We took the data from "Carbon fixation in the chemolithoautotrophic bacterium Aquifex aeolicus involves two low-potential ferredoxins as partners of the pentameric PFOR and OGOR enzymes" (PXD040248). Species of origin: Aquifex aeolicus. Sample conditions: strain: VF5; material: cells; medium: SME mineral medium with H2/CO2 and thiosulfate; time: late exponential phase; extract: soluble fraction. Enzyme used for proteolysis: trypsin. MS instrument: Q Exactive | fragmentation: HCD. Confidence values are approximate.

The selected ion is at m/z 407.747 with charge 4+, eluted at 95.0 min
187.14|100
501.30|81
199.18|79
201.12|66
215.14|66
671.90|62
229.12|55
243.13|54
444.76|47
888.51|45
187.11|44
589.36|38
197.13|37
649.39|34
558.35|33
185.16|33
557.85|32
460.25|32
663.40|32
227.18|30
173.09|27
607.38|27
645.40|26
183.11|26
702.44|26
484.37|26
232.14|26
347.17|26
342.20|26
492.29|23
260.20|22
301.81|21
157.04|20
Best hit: ATIEVIIDKELQKK 99%
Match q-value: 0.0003
Source protein: Uncharacterized protein (aq_199, O66578)
Protein's organism: Aquifex aeolicus
Measured neutral mass: 1626.959 Da
Matched peaks:
501.30,y8++
671.90,y11++
444.76,y7++
888.51,y7
558.35,y9++ 13C
557.85,y9++
663.40,y11-NH3++
173.09,b2
607.38,y10++
645.40,y5
342.20,IEV internal
492.29,b9++